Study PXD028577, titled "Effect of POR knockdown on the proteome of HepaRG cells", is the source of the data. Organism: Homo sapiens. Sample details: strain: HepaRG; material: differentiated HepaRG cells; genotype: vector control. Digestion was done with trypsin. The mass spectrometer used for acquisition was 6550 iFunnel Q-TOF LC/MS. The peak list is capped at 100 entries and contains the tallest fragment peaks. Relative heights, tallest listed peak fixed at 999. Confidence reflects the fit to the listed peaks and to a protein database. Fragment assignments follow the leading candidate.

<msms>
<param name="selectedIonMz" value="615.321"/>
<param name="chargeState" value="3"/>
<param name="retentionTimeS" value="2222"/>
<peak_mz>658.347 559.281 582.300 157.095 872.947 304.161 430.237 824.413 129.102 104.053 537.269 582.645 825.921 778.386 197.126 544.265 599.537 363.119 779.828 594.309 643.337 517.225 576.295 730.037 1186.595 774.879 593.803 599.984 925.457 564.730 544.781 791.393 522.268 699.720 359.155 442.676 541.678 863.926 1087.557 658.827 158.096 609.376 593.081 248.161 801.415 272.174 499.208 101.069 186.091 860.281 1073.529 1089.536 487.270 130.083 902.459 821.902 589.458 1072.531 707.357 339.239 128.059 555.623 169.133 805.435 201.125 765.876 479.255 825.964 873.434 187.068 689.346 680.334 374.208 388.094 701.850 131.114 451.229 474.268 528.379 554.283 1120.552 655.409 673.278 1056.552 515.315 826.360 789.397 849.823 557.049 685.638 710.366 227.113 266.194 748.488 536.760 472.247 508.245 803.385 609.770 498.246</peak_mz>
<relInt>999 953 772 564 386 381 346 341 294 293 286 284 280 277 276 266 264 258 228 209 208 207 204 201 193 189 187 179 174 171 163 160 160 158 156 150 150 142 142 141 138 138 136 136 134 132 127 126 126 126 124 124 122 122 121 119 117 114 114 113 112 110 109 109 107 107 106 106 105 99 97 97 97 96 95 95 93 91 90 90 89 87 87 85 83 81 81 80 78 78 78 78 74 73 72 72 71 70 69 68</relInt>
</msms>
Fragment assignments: 104.05 (imm M); 169.13 (a2); 197.13 (b2); 272.17 (y2); 430.24 (y4); 559.28 (y5); 593.80 (b10^2); 594.31 (b10^2+i); 643.34 (b11^2); 658.35 (y6); 765.88 (y13-H2O^2); 774.88 (y13^2); 778.39 (b14-NH3^2); 789.40 (y7); 824.41 (y14^2); 863.93 (y15-H2O^2); 872.95 (y15^2); 902.46 (y8); 925.46 (b8-NH3); 1186.60 (b10)
Match: VPVFRPMDLMVEASPR - high, 99%
Calculated monoisotopic mass: 1842.9484 Da; Explained intensity: 33%; Source protein: Serine/threonine-protein phosphatase 2A 55 kDa regulatory subunit B alpha isoform (PPP2R2A, P63151); Residues: 154-169; Observed mass: 1842.941 Da